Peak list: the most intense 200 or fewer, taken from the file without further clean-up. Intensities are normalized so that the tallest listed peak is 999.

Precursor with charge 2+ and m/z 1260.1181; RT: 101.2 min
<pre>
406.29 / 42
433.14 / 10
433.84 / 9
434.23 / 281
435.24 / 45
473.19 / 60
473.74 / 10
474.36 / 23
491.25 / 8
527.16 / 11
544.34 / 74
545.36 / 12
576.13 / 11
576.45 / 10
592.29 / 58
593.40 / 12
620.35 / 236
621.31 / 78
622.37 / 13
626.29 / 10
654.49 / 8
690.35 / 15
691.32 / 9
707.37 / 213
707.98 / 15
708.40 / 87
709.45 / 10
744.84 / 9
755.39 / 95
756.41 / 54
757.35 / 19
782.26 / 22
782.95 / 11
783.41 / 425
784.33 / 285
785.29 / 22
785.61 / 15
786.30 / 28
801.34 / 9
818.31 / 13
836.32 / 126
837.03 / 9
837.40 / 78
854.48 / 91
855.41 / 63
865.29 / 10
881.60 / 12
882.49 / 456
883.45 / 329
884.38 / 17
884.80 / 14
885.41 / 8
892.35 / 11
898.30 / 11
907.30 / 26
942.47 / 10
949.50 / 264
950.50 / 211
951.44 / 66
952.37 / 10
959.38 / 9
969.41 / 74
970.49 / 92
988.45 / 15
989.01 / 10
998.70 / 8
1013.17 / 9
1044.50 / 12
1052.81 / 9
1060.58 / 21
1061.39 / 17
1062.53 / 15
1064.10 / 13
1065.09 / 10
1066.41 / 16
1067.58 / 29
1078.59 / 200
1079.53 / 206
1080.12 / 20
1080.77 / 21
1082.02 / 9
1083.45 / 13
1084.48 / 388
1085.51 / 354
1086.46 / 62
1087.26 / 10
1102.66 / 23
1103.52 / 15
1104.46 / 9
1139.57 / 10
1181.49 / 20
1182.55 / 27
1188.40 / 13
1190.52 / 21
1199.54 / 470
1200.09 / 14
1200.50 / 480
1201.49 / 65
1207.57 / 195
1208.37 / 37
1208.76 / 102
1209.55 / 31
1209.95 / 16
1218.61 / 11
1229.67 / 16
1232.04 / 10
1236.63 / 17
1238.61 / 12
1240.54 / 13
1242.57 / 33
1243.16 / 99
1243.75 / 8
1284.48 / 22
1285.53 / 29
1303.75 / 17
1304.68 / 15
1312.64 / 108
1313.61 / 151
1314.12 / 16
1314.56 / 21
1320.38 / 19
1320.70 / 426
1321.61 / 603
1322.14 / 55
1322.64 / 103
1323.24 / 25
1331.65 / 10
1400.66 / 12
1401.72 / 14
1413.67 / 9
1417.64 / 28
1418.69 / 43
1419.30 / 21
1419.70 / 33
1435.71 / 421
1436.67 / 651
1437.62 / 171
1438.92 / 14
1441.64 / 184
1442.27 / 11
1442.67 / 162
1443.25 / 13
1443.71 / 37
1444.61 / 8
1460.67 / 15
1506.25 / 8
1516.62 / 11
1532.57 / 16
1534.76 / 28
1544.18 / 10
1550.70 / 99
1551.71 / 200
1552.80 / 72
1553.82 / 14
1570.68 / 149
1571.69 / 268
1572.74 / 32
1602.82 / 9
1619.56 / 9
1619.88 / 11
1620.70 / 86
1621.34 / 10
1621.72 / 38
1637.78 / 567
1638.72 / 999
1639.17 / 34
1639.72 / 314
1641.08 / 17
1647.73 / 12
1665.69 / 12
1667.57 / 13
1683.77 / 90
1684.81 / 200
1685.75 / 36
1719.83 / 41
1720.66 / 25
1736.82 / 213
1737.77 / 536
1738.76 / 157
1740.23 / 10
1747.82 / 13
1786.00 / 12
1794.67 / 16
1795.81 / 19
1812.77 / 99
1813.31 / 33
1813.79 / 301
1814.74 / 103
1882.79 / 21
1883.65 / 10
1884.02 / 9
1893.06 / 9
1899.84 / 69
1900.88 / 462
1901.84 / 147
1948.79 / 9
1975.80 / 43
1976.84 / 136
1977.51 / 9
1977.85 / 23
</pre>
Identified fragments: y4 (473.19) | y5 +A (544.34) | y6 +Y (707.37) | y7 +E (836.32) | y8 +L (949.50) | y9 +E (1078.59) | y10 +E (1207.57) | y11 +I (1320.70) | y12 +D (1435.71) | y13 +D (1550.70) | y14 +S (1637.78) | y15 +V (1736.82) | y16 +Y (1899.84) | b1 +[+304.2071]-E (434.23) | b2 +W (620.35) | b3 +Y (783.41) | b4 +V (882.49) | b5 +S (969.41) | b6 +D (1084.48) | b7 +D (1199.54) | b8 +I (1312.64) | b9 +E (1441.64) | b10 +E (1570.68) | b11 +L (1683.77) | b12 +E (1812.77) | b13 +Y (1975.80) | y9-H2O (1060.58) | y10-NH3 (1190.52) | y12-H2O (1417.64) | y12-NH3 (1418.69) | y14-NH3 (1620.70) | y15-NH3 (1719.83) | y16-NH3 (1882.79) | b7-H2O (1181.49) | b7-NH3 (1182.55) | a1 (406.29) | a2 (592.29) | a3 (755.39) | a4 (854.48) | b1 iso1 (435.24) | y5 iso1 (545.36) | b2 iso1 (621.31) | b4 iso1 (883.45) | y9-H2O iso1 (1061.39) | y15-NH3 iso1 (1720.66) | y16-NH3 iso1 (1883.65)
Peptide matches:
1. [+304.2071]-EWYVSDDIEELEYAALNR, 99%
Modified residues: a TMTpro tag on the N-terminus; Formula: C107[13C]7H168N24[15N]2O38; Matched intensity: 41%; Protein's organism: Streptomyces formicae; Precursor neutral mass: 2518.222 Da

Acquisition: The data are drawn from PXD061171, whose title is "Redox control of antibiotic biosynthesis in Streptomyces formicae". Species sampled: Streptomyces formicae. Sample details: material: whole-cell biomass; medium: SFM agar; time: 5 days growth. Proteins were digested with trypsin. The fragmentation method was CID, and the measurements were made on Orbitrap Eclipse. Low-resolution MS/MS; allow 0.5 m/z on fragment masses.